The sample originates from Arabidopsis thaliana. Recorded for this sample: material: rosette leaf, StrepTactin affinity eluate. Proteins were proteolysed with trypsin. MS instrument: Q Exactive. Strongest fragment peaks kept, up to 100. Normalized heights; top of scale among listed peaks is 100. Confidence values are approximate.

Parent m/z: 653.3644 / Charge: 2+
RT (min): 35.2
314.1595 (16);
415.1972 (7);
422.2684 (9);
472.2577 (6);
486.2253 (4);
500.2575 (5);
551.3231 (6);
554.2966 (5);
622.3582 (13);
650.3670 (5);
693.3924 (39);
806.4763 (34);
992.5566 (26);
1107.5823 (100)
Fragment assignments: y4 (551.3231), y5 +A (622.3582), y6 +A (693.3924), y7 +L (806.4763), y8 +W (992.5566), y9 +D (1107.5823), y9++ (554.2966), b4 (500.2575), a4 (472.2577), int DWL (415.1972)
Peptide: VVDWLAAEFKK
Probability correct: 0.99
Elemental formula: C63H96N14O16
Monoisotopic mass: 1304.7129 Da
Precursor error: +1.1 ppm
Cleavages seen: 6 of 10